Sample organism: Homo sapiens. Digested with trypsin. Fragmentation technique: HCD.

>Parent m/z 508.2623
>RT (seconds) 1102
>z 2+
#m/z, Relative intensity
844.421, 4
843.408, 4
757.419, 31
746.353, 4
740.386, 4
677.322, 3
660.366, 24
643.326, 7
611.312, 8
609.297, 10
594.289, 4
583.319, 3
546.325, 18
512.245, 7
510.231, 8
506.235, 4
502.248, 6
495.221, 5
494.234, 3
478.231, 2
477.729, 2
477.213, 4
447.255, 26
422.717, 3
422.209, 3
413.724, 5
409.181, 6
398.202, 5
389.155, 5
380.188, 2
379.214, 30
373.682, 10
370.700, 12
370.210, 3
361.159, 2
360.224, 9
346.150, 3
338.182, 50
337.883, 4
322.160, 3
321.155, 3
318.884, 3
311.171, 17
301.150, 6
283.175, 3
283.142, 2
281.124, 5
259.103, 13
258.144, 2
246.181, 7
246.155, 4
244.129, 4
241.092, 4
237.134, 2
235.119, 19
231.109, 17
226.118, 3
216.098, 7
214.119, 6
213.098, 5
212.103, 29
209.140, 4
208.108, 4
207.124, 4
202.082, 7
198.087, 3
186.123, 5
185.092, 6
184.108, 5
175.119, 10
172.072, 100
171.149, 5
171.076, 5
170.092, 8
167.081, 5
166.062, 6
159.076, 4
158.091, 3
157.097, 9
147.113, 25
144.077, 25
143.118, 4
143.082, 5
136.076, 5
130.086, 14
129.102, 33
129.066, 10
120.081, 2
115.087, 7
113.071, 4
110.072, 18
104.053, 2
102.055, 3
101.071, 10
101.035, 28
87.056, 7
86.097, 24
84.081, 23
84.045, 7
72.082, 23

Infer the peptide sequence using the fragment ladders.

Converting the precursor at m/z 508.2623 (2+) to neutral mass gives 1014.510 Da.

Series: y; read from: C-terminus; start: water plus a proton (19.018):
y1 147.113: +128.095 = K
y2 246.181: +99.068 = V
y3 360.224: +114.043 = N
y4 447.255: +87.031 = S
y5 546.325: +99.070 = V
y6 660.366: +114.041 = N
y7 757.419: +97.053 = P
Going from the last y ion to the whole peptide (MH+): 258.10 = possibly E + E

b ions in order from the N-terminus, measured from a proton (1.007):
b1 101.035: +100.028 = G with the terminal +43.01
b2 172.072: +71.037 = A
b3 259.103: +87.031 = S

Assigned peptide [+43.0058]-GASPNVSNVK, theoretical mass 1014.509 Da.

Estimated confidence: 99%
What each peak is: y1 = 147.113; y2 = 246.181; y3 = 360.224; y4 = 447.255; y5 = 546.325; y6 = 660.366; y7 = 757.419; y7^2 = 379.214; b1 = 101.035; b2 = 172.072; b3 = 259.103; y1-H2O = 129.102; y1-NH3 = 130.086; y7-NH3 = 740.386; y7-H2O^2 = 370.210; y7-NH3^2 = 370.700; y8-H2O^2 = 413.724; b3-H2O = 241.092; a2 = 144.077; a3 = 231.109; internal SP-CO = 157.097; internal AS = 159.076; internal SP-H2O = 167.081; internal PN-CO = 184.108; internal SP = 185.092; internal NV-CO = 186.123; internal SN = 202.082; internal PN = 212.103; internal NV = 214.119; internal NVS-H2O = 283.142; internal NVS = 301.150; internal PNV = 311.171; internal SPNV = 398.202; internal PNVSN = 512.245; internal PNVSNV = 611.312; imm V = 72.082; imm K-NH3 = 84.081; imm N = 87.056